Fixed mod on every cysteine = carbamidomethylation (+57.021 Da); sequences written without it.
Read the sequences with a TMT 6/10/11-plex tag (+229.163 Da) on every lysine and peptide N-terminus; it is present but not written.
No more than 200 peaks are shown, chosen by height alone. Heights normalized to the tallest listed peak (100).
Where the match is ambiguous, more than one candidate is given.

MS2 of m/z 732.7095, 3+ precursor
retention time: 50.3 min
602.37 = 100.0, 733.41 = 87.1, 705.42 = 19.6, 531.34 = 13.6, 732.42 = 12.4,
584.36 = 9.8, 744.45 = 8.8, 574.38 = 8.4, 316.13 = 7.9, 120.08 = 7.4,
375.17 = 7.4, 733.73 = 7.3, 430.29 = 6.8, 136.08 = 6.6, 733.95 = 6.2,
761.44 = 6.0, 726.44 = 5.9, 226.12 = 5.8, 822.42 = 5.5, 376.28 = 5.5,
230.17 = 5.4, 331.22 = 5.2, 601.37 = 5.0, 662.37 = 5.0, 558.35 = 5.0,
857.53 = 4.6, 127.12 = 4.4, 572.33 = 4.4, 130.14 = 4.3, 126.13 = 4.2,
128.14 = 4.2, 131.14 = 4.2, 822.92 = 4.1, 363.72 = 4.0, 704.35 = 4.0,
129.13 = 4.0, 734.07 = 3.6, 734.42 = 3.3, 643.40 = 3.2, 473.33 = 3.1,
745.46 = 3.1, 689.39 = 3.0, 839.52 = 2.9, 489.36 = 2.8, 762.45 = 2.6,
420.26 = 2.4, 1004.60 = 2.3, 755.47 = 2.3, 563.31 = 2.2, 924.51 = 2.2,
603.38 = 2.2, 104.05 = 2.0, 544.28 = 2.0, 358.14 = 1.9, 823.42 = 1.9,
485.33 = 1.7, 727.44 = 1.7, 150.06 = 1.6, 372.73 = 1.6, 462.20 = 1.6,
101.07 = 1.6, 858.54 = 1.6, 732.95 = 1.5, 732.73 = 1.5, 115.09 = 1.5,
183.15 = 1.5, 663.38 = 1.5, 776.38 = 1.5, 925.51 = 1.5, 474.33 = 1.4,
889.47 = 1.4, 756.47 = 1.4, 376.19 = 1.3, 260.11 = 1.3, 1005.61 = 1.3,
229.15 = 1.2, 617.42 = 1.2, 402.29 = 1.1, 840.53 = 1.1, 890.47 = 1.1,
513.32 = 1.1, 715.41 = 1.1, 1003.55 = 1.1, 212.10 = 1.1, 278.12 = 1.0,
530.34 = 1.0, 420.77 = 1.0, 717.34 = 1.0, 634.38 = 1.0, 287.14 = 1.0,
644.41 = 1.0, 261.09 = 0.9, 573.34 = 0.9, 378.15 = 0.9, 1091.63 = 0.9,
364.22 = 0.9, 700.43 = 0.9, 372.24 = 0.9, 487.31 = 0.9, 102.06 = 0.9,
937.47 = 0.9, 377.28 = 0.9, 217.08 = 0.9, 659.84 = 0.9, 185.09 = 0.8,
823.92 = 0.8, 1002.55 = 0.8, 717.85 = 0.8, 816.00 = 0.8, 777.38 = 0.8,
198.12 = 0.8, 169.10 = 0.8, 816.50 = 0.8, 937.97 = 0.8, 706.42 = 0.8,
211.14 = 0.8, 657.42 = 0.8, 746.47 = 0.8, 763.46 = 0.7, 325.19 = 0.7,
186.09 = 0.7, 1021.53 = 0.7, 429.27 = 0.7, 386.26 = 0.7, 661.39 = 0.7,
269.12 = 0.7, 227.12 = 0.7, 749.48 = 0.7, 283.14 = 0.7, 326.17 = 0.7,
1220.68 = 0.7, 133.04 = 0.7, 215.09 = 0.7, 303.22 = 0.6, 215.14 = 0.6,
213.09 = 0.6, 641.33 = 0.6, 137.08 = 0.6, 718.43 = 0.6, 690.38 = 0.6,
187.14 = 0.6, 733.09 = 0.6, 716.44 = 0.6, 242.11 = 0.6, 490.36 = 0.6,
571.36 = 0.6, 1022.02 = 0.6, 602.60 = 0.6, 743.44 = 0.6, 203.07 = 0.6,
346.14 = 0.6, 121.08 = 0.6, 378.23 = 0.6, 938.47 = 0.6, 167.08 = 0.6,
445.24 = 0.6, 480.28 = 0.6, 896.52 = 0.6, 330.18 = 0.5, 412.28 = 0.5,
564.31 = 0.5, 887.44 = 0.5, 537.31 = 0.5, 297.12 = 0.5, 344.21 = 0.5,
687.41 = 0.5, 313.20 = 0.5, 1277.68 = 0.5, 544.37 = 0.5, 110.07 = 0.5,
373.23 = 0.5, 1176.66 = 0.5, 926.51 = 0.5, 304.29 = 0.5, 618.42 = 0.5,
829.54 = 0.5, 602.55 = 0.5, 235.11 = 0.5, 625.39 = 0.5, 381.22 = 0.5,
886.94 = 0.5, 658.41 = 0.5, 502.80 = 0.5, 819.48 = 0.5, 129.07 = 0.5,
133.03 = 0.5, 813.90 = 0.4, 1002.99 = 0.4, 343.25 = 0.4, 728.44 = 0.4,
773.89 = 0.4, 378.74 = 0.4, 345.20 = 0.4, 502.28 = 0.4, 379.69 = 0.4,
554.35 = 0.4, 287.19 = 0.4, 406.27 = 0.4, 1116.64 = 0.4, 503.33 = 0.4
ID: AALSATIFSEGQTLDSPQM (prob. 0.99)
Chemical formula: C92[13C]4H155N22[15N]O33S
Theoretical neutral mass: 2195.0983 Da
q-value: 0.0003
Order not shown by the fragments: A1-A2, S4-A5, G11-D15
Assignments: 150.06 y1, 278.12 y2, 375.17 y3, 462.20 y4, 372.24 b2, 485.33 b3, 643.40 b5, 744.45 b6, 857.53 b7, 1004.60 b8, 1091.63 b9, 1220.68 b10, 260.11 y2-H2O, 261.09 y2-NH3, 554.35 b4-H2O, 625.39 b5-H2O, 726.44 b6-H2O, 839.52 b7-H2O, 829.54 a7, 101.07 imm Q, 102.06 imm E, 104.05 imm M, 120.08 imm F, 230.17 intact tag, 126.13 tag reporter, 127.12 tag reporter, 128.14 tag reporter, 129.13 tag reporter, 130.14 tag reporter, 131.14 tag reporter, 121.08 imm F 13C, 644.41 b5 13C, 727.44 b6-H2O 13C, 728.44 b6-H2O 13C2, 840.53 b7-H2O 13C, 858.54 b7 13C, 1005.61 b8 13C

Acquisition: In terms of species, the sample is from Rattus norvegicus. Digestion: trypsin. Instrument: Q Exactive HF; fragmentation: HCD.